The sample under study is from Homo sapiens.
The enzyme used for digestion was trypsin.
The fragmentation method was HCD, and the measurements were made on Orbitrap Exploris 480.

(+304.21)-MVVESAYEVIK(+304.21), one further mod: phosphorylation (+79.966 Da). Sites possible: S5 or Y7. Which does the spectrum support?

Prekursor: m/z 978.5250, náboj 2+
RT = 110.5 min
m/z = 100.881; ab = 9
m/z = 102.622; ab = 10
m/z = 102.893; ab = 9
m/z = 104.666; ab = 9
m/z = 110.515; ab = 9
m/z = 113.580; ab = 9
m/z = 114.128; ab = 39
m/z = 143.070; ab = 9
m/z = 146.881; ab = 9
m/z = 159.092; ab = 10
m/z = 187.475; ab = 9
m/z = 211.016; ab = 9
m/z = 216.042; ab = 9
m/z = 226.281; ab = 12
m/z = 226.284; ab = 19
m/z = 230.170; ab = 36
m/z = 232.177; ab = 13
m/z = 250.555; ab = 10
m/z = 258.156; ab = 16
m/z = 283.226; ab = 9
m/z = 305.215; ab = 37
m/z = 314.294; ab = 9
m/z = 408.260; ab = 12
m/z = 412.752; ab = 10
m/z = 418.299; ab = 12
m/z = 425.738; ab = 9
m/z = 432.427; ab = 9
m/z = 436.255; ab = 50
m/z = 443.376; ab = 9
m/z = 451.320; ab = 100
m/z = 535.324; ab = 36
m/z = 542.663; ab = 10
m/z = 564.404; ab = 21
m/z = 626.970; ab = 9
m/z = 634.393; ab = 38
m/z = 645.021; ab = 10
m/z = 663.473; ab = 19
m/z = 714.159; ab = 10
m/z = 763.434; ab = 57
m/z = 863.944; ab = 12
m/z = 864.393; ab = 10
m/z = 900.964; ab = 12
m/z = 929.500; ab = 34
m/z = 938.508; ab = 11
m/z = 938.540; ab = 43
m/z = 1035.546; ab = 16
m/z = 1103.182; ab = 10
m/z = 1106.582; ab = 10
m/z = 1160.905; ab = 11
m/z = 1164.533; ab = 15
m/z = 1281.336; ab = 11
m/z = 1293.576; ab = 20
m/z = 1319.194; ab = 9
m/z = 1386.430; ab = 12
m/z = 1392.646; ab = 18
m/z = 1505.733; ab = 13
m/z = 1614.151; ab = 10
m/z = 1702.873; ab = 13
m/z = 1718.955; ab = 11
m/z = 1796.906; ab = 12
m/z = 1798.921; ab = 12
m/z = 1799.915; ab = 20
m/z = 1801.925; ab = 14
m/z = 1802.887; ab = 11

A modification at Y7 accounts for y5 at 1035.546 and y6 at 1106.582, whereas one at S5 does not. Localized to Y7: (+304.21)-MVVESAY(+79.97)EVIK(+304.21).

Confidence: 0.99
Peak annotations: Y(ph) immonium (216.042); cleaved tag (305.215); a1 (408.260); b1 (436.255); y1 (451.320); b2 (535.324); y2 (564.404); b3 (634.393); y3 (663.473); b4 (763.434); y5 (1035.546); y6 (1106.582); b7 (1164.533); b8 (1293.576); b9 (1392.646); b10 (1505.733)